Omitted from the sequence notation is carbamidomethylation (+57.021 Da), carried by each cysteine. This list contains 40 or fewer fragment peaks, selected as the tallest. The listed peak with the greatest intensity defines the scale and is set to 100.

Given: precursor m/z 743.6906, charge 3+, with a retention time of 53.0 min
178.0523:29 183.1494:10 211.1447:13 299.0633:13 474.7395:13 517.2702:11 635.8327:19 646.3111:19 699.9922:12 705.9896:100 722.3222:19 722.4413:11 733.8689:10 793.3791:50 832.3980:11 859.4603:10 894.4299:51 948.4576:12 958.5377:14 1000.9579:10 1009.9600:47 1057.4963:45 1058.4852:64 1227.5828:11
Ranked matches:
1. IPSAEM(+15.99)NDKGLYTFEVENR: fairly confident
Modifications: oxidation on M6
Precursor error: +3.6 ppm
Intensity explained: 71%
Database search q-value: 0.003
Species: Mus musculus
Residues the ladder does not order: S3-K9, G10-L11, V16-R19
Peak labels:
178.0523 29 ?
183.1494 10 a2
211.1447 13 b2
299.0633 13 ?
474.7395 13 ?
517.2702 11 y4
635.8327 19 ?
646.3111 19 y5
699.9922 12 ?
705.9896 100 y18³⁺
722.3222 19 ?
722.4413 11 ?
733.8689 10 ?
793.3791 50 y6
832.3980 11 ?
859.4603 10 ?
894.4299 51 y7
948.4576 12 ?
958.5377 14 ?
1000.9579 10 y17-H2O²⁺
1009.9600 47 y17²⁺
1057.4963 45 y8
1058.4852 64 y18²⁺
1227.5828 11 y10

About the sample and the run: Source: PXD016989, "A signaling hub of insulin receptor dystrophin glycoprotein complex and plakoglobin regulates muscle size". Source species: Mus musculus. The sample: extract: anion exchange (Resource Q) protein complex fraction, SDS-PAGE lane in-gel digest. enzyme=trypsin. Fragmentation by HCD; spectra measured on Q Exactive.